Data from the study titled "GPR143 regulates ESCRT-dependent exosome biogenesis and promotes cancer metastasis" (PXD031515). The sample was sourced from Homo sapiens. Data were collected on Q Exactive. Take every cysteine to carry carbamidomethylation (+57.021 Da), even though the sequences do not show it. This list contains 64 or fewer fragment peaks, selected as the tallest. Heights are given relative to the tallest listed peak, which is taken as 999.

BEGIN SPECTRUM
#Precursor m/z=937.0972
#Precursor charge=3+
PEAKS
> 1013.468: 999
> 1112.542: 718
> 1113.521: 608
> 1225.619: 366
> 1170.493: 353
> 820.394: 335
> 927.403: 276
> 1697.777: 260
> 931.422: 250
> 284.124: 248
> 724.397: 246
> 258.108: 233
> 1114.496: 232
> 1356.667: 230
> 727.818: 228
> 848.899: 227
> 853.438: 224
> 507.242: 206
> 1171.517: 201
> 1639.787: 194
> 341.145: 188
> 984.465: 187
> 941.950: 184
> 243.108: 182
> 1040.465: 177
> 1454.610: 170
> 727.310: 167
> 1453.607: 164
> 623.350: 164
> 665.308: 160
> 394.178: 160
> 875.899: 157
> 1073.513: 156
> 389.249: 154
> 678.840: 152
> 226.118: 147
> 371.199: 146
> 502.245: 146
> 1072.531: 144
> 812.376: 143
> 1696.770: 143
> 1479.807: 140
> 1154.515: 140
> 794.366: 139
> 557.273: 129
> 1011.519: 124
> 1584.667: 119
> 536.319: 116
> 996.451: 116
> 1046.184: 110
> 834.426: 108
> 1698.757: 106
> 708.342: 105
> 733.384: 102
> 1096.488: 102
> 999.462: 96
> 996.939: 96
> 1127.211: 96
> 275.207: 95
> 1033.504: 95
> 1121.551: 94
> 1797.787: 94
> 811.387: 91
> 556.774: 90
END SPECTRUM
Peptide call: KNQMYFDWGPGEMLVCETSFNKK
Probability correct: 99%
Modified residues: only the fixed ones; Formula: C125H185N31O37S3; Monoisotopic mass: 2808.2710 Da; Intensity explained: 71%; Cleavages seen: 17 of 22; Protein: Nuclear pore complex protein Nup85 (NUP85, Q9BW27); Location: 20-42; Precursor neutral mass: 2808.270 Da; Order not shown by the fragments: K1-Q3, P10-E12
Labelled peaks: 275.21: y2+; 389.25: y3+; 536.32: y4+; 623.35: y5+; 724.40: y6+; 853.44: y7+; 1013.47: y8+; 507.24: y8++; 1112.54: y9+; 556.77: y9++; 1225.62: y10+; 1356.67: y11+; 678.84: y11++; 1639.79: y14+; 820.39: y14++; 1696.77: y15+; 848.90: y15++; 941.95: y16++; 999.46: y17++; 1154.52: y19++; 371.20: b3+; 502.25: b4+; 665.31: b5+; 812.38: b6+; 927.40: b7+; 1170.49: b9+; 1453.61: b12+; 727.31: b12++; 1584.67: b13+; 1697.78: b14+; 996.45: y8-NH3+; 811.39: y14-H2O++; 226.12: b2-NH3+; 243.11: b4-NH3++; 794.37: b6-H2O+; 931.42: parent-NH3+++; 284.12: int(PGE); 341.15: int(GPGE); 727.82: b12++ 13C; 1454.61: b12+ 13C; 1698.76: b14+ 13C